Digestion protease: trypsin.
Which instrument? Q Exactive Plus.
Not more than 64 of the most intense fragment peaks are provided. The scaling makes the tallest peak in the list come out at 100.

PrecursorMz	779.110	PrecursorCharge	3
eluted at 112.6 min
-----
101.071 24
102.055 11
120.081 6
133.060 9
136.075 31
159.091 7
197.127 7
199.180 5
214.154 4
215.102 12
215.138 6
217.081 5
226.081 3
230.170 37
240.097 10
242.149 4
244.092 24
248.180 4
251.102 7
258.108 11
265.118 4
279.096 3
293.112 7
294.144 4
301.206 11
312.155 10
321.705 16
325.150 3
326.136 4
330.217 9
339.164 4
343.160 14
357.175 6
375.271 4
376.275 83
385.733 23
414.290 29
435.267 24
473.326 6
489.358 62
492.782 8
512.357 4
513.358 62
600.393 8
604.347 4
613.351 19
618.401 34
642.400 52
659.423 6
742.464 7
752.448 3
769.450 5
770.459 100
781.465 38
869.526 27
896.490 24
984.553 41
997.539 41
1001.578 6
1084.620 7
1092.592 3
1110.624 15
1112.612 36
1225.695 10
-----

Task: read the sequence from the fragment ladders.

The 3+ precursor at m/z 779.110 corresponds to a neutral mass of 2334.308 Da.

y ions in order from the C-terminus, measured from water plus a proton (19.018):
y1 376.275: +357.257 = K(+229.16)
y2 489.358: +113.083 = L/I
y3 618.401: +129.043 = E
y4 781.465: +163.064 = Y
y5 896.490: +115.025 = D
y6 997.539: +101.049 = T
y7 1110.624: +113.085 = L/I
Step from the last y ion to MH+: 1224.69 = an unassigned stretch

b ions read from the N-terminal end; the starting point is a proton (1.007):
b1 301.206: +300.199 = A with the terminal +229.16
b2 414.290: +113.084 = L/I
b3 513.358: +99.068 = V
b4 642.400: +129.042 = E
b5 770.459: +128.059 = Q
b6 869.526: +99.067 = V
b7 984.553: +115.027 = D
b8 1112.612: +128.059 = Q
b9 1225.695: +113.083 = L/I

Match: [TMT6plex]-ALVEQVDQLLTDYEIK[TMT6plex], calculated mass 2334.309 Da. The masses do not tell L from I, so that choice is not read from the ladders.

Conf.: 99%
Peak assignments:
y1: 376.275
y2: 489.358
y3: 618.401
y4: 781.465
y5: 896.490
y6: 997.539
y7: 1110.624
b1: 301.206
b2: 414.290
b3: 513.358
b4: 642.400
b5: 770.459
b6: 869.526
b7: 984.553
b8: 1112.612
b9: 1225.695
y3-H2O: 600.393
b5-H2O: 752.448
a5: 742.464
a8: 1084.620
int. LT-H2O: 197.127
int. QL-CO: 214.154
int. VD: 215.102
int. LT: 215.138
int. TD: 217.081
int. EQ-H2O: 240.097
int. QL: 242.149
int. DQ: 244.092
int. DY-CO: 251.102
int. EQ: 258.108
int. YE-CO: 265.118
int. DY: 279.096
int. YE: 293.112
int. VEQ-H2O: 339.164
int. QVD: 343.160
int. VEQ: 357.175
immonium Q: 101.071
immonium E: 102.055
immonium Y: 136.075
cleaved tag: 230.170